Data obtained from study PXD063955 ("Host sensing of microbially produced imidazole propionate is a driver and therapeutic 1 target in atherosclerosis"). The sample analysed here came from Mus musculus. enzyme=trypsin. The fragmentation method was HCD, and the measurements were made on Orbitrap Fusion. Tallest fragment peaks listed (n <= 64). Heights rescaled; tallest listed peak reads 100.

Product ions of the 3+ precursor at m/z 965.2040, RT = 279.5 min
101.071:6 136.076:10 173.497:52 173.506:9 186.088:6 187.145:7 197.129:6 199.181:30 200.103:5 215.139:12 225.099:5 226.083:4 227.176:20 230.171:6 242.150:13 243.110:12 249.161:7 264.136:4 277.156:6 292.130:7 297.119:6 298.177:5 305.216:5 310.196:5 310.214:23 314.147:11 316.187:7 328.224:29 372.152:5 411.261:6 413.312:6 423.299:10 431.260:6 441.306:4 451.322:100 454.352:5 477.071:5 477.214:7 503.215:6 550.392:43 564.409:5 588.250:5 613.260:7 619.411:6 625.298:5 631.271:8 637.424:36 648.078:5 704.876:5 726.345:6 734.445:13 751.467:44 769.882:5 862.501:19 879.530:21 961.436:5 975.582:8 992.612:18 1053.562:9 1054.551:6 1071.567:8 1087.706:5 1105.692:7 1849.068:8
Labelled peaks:
m/z 451.322: y1
m/z 550.392: y2
m/z 637.424: y3
m/z 751.467: y4
m/z 879.530: y5
m/z 992.612: y6
m/z 1105.692: y7
m/z 227.176: b2
m/z 328.224: b3
m/z 441.306: b4
m/z 1071.567: b10
m/z 619.411: y3-H2O
m/z 734.445: y4-NH3
m/z 862.501: y5-NH3
m/z 431.260: y5-H2O(2+)
m/z 975.582: y6-NH3
m/z 310.214: b3-H2O
m/z 423.299: b4-H2O
m/z 1053.562: b10-H2O
m/z 1054.551: b10-NH3
m/z 199.181: a2
m/z 413.312: a4
m/z 186.088: int NA
m/z 187.145: int IT-CO
m/z 197.129: int IT-H2O
m/z 200.103: int AQ
m/z 215.139: int IT
m/z 242.150: int QI
m/z 243.110: int QN
m/z 249.161: int YL-CO
m/z 264.136: int QY-CO
m/z 277.156: int YL
m/z 292.130: int QY
m/z 298.177: int TIT-H2O
m/z 314.147: int QNA
m/z 316.187: int TIT
m/z 372.152: int QDQ
m/z 477.214: int NAQY
m/z 101.071: imm. Q
m/z 136.076: imm. Y
m/z 305.216: whole tag
Sequences that fit: {"IITITGTQDQIQNAQYLLQNSVK[+304.2071]": "99%"}
Molecular formula: C121[13C]7H214N32[15N]2O41; Backbone bonds with an ion: 11 of 22; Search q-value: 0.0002; Protein's organism: Mus musculus; Precursor neutral mass: 2892.590 Da